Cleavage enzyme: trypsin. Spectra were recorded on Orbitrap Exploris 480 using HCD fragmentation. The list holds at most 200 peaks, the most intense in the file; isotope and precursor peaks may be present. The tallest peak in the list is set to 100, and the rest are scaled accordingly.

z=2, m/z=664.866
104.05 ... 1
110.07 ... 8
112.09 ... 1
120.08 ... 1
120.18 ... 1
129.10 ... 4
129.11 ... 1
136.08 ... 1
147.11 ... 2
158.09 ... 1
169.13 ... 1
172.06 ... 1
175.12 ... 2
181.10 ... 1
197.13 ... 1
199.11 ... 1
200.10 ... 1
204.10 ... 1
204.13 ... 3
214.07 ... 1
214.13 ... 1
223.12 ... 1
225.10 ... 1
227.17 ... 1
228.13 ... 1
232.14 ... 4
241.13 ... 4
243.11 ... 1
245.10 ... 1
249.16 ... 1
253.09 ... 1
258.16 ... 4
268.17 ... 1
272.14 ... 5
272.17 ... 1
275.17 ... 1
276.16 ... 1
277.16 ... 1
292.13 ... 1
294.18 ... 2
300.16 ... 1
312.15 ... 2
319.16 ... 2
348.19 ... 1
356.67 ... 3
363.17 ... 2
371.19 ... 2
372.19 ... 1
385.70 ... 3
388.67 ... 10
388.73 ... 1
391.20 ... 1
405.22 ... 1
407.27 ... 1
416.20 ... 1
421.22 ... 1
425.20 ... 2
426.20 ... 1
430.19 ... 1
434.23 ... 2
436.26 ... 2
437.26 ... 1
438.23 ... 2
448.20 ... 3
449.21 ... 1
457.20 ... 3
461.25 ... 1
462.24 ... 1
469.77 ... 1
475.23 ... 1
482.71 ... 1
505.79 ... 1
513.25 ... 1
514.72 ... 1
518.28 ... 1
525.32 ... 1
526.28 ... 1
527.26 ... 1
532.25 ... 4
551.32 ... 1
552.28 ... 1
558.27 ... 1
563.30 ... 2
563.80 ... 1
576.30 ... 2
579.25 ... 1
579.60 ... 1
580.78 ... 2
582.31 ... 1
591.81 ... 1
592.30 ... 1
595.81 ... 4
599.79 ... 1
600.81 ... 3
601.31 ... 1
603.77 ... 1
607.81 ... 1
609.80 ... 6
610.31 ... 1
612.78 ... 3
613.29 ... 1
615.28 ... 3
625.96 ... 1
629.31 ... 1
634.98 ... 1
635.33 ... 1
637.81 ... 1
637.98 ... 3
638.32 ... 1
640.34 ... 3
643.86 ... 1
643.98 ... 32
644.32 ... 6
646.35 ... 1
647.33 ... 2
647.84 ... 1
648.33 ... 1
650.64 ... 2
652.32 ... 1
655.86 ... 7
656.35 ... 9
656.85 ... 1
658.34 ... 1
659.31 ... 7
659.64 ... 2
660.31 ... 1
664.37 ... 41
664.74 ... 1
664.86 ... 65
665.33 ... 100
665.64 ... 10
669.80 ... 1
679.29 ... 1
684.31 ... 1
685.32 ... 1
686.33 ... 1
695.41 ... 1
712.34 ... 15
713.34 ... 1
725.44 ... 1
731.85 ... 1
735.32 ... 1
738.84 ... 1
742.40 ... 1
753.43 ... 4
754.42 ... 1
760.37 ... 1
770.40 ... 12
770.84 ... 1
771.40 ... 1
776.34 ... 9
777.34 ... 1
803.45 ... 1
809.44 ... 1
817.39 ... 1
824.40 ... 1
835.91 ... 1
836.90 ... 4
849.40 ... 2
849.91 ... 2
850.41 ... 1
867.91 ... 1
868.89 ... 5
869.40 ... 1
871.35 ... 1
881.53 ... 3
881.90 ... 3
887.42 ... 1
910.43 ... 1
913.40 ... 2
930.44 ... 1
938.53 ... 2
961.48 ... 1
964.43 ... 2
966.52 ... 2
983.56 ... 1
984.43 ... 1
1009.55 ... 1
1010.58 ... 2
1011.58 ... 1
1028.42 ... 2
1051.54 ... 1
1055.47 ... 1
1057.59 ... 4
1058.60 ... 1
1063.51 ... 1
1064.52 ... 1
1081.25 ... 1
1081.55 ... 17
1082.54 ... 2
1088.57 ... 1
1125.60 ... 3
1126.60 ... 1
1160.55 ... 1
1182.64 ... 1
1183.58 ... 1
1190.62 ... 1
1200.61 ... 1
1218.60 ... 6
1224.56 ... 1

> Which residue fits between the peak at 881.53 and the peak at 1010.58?
Gap: 129.05 | Match: glutamate (E) | Residue mass: 129.04

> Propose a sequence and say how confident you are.
  RDPSAIIKEDGK [99%]

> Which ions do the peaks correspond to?
  147.11 y1
  204.13 y2
  319.16 y3
  448.20 y4
  576.30 y5
  1057.59 y10
  272.14 b2
  527.26 b5
  640.34 b6
  753.43 b7
  881.53 b8
  1010.58 b9
  505.79 b9++
  1125.60 b10
  563.30 b10++
  591.81 b11++
  129.10 y1-H2O
  430.19 y4-H2O
  129.11 a1
  725.44 a7
  655.86 parent-H2O++
  656.35 parent-NH3++
  664.86 parent++
  112.09 imm R-NH3
  563.80 b10++ 13C
  592.30 b11++ 13C
  656.85 parent-NH3++ 13C
  1011.58 b9 13C
  1058.60 y10 13C
  1126.60 b10 13C
Likely interfering peptide: TRPVAMNPVDHPM[+15.9949]GGGEGR, 3+, precursor 665.32. Ions: y1 175.12, y2 232.14, b2 258.16, b5 525.32, y6 532.25, y7 679.29, b7 770.40, y8 776.34, y9 913.40, b9 966.52, y10 1028.42, b10 1081.55, b11 1218.60